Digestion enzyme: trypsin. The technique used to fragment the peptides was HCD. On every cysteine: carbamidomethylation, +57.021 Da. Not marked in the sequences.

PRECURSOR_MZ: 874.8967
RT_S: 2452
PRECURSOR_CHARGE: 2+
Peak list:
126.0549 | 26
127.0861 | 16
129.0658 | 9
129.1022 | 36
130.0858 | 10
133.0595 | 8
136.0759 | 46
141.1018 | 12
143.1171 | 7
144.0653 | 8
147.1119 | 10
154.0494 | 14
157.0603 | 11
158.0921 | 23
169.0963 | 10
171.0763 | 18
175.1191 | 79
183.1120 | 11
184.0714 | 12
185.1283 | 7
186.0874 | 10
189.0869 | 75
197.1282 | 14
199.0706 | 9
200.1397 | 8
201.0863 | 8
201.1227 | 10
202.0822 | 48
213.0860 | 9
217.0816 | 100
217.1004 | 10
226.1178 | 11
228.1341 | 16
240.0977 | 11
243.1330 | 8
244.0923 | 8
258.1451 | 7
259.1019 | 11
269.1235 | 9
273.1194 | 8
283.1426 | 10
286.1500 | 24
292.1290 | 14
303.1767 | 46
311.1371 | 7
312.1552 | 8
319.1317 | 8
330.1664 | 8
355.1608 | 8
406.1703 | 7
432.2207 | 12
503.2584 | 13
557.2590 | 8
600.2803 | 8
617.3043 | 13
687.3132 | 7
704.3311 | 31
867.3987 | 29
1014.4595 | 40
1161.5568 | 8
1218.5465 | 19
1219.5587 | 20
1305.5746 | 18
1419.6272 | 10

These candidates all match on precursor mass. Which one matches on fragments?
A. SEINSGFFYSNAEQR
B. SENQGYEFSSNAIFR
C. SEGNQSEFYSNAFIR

(A)

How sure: 0.99
Annotation: immonium Y at 136.0759, y1-NH3 at 158.0921, y1 at 175.1191, int NS-H2O at 184.0714, int NA at 186.0874, a2 at 189.0869, b2-H2O at 199.0706, int IN-CO at 200.1397, int AE at 201.0863, int NS at 202.0822, b2 at 217.0816, int IN at 228.1341, int EI at 243.1330, int NSG at 259.1019, int SNA at 273.1194, int FY-CO at 283.1426, y2-NH3 at 286.1500, int SGF at 292.1290, y2 at 303.1767, int FY at 311.1371, b3-H2O at 312.1552, b3 at 330.1664, int NSGF at 406.1703, y3 at 432.2207, y4 at 503.2584, y5-NH3 at 600.2803, y5 at 617.3043, y6-NH3 at 687.3132, y6 at 704.3311, y7 at 867.3987, y8 at 1014.4595, y10 at 1218.5465, y10 M+1 at 1219.5587, y11 at 1305.5746, y12 at 1419.6272